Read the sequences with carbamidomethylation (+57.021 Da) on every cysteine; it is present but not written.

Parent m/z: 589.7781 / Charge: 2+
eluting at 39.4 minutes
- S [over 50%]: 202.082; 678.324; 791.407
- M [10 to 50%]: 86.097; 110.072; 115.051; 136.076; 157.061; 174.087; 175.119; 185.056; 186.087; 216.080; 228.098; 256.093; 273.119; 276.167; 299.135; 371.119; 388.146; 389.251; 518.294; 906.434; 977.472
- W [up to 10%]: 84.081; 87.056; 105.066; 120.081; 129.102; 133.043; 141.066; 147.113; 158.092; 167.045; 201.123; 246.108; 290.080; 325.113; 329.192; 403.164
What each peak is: {"175.12": "y1", "276.17": "y2", "389.25": "y3", "518.29": "y4", "678.32": "y5", "791.41": "y6", "906.43": "y7", "977.47": "y8", "202.08": "b2", "273.12": "b3", "388.15": "b4", "158.09": "y1-NH3", "185.06": "b2-NH3", "256.09": "b3-NH3", "371.12": "b4-NH3", "174.09": "a2", "186.09": "internal NA", "290.08": "internal CE", "403.16": "internal ICE", "86.10": "imm(L/I)", "87.06": "imm(N)", "133.04": "imm(C(cam))"}
ID: SNADICEITR
Est. probability: 0.99
Other contenders: -
Modified residues: only the fixed ones
Formula: C46H79N15O19S
Monoisotopic mass: 1177.5397 Da
Mass error: +1.6 ppm
Matched intensity: 76%
Backbone bonds with an ion: 8 of 9
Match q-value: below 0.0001
Measured neutral mass: 1177.542 Da
Order not fixed by the main ion series: S1-N2

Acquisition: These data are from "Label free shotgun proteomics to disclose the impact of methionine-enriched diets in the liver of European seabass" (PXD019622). The sample comes from Dicentrarchus labrax. Conditions of this sample: material: liver; time: 85 days of feeding. The digestion used trypsin. Acquisition was done on Q Exactive.